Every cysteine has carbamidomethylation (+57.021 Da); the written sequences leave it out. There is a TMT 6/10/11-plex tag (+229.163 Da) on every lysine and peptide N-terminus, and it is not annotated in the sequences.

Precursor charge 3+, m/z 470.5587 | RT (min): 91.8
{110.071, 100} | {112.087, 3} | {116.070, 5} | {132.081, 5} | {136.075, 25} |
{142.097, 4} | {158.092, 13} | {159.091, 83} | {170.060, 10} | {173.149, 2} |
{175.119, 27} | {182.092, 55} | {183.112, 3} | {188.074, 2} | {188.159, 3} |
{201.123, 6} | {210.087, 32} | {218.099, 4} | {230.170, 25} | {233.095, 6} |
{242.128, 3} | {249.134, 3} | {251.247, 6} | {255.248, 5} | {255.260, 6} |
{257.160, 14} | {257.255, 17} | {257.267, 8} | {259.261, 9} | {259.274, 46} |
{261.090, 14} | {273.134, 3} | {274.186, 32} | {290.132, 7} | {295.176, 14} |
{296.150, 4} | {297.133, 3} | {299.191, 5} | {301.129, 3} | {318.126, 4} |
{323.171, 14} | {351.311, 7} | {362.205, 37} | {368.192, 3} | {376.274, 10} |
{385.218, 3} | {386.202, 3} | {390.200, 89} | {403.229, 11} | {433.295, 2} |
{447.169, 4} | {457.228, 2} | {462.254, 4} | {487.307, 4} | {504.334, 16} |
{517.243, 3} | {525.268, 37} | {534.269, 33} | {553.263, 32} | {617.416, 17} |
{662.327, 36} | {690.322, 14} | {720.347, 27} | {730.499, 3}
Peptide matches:
1. CYHWMEVR [0.99]
Modifications: only the fixed ones
Molecular formula: C60[13C]4H93N16[15N]O15S2
Calculated monoisotopic mass: 1408.6583 Da
Backbone bonds with an ion: 7 of 7
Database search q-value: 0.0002
Observed mass: 1408.654 Da
Order not fixed by the main ion series: none
Marked peaks: 175.119 (y1), 274.186 (y2), 403.229 (y3), 534.269 (y4), 720.347 (y5), 390.200 (b1), 553.263 (b2), 690.322 (b3), 158.092 (y1-NH3), 257.160 (y2-NH3), 385.218 (y3-H2O), 386.202 (y3-NH3), 517.243 (y4-NH3), 362.205 (a1), 525.268 (a2), 662.327 (a3), 233.095 (internal ME-CO), 261.090 (internal ME), 273.134 (internal YH-CO), 290.132 (internal WM-CO), 301.129 (internal YH), 318.126 (internal WM), 447.169 (internal WME), 110.071 (imm. H), 112.087 (imm. R-NH3), 136.075 (imm. Y), 159.091 (imm. W), 230.170 (whole tag)

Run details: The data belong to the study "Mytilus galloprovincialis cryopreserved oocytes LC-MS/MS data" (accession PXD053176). Species sampled: Mytilus galloprovincialis. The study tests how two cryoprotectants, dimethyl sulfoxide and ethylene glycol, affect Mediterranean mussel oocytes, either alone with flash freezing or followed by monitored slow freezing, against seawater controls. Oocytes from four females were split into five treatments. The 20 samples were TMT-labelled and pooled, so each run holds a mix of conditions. Sample details: material: oocytes; multiplexed conditions: seawater control, DMSO 1.5 M, ethylene glycol 1.5 M, each cryoprotectant with flash freezing or monitored slow freezing; fraction: 5. Enzyme used for proteolysis: trypsin. Spectra were acquired on LTQ Orbitrap Elite.